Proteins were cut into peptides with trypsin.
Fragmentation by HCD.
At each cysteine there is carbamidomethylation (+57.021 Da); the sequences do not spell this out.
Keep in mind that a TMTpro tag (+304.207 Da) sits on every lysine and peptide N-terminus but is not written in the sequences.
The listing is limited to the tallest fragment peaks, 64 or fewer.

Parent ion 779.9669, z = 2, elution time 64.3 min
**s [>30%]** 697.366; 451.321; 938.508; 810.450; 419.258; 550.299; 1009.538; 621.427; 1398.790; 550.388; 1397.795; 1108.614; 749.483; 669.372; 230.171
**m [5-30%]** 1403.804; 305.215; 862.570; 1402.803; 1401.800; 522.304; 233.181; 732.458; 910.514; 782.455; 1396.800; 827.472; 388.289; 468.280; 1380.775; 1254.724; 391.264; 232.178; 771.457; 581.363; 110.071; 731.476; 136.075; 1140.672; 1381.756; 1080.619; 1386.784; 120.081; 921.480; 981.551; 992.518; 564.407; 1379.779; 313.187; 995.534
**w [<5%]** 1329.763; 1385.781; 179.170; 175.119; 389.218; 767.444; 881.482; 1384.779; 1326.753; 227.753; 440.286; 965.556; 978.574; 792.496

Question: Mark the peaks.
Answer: Imm-F 120.081; tag ion 305.215; internal LQA 313.187; internal FLQ 389.218; a1 391.264; b1 419.258; y1 451.321; a2 522.304; b2 550.299; y2 550.388; y3 621.427; a3 669.372; b3 697.366; y4-H2O 731.476; y4-NH3 732.458; y4 749.483; precursor-NH3++ 771.457; a4 782.455; b4 810.450; y5 862.570; a5 910.514; b5-NH3 921.480; b5 938.508; a6 981.551; b6-NH3 992.518; b6 1009.538; a7 1080.619; b7 1108.614; y7 1140.672

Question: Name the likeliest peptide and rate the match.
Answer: NMFLQAVK
Assignment confidence: 99%
Other possibilities: none